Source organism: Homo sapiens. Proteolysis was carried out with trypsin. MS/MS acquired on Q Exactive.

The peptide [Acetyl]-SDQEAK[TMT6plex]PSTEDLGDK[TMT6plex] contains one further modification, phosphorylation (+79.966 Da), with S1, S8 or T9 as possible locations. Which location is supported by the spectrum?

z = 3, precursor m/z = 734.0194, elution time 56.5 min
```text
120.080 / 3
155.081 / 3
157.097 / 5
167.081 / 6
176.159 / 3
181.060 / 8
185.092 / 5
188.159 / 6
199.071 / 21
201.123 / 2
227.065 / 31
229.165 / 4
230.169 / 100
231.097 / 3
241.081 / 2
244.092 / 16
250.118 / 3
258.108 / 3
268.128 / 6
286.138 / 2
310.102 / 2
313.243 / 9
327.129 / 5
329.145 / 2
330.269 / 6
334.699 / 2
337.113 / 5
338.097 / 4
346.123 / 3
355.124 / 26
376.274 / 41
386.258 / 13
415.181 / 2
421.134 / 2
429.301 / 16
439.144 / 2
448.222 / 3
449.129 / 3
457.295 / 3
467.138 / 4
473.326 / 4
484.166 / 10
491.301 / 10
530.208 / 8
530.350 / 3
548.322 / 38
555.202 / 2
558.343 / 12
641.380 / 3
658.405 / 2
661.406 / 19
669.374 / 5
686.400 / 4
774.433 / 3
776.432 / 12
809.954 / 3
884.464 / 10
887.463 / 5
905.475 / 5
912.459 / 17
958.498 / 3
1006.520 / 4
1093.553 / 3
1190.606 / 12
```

On the basis of y10++ at 774.433, y8+ at 1093.553 and y9+ at 1190.606, the site that fits is S1, not S8. Supporting ion data: y7+ at 1006.520, y8+ at 1093.553 and y9+ at 1190.606. Fit: S1, not T9. The modification is located at S1, i.e. [Acetyl]-S[Phospho]DQEAK[TMT6plex]PSTEDLGDK[TMT6plex].

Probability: 0.99
Assigned peaks:
ion	m/z
int PS-CO	157.097
int PS-H2O	167.081
int PS	185.092
b2-H3PO4+	227.065
cleaved tag	230.169
int TE	231.097
int DQ	244.092
int QE	258.108
int PST-H2O	268.128
int PST	286.138
int QEA	329.145
int TED	346.123
b3-H3PO4+	355.124
y1+	376.274
int PSTE	415.181
int AK[TMT6plex]	429.301
b4-H3PO4+	484.166
y2+	491.301
int PSTED	530.208
y3+	548.322
b5-H3PO4+	555.202
int EAK[TMT6plex]	558.343
y4+	661.406
int QEAK[TMT6plex]	686.400
y10++	774.433
y5+	776.432
y11++	809.954
y6-H2O+	887.463
y6+	905.475
b6-H3PO4+	912.459
y7+	1006.520
y8+	1093.553
y9+	1190.606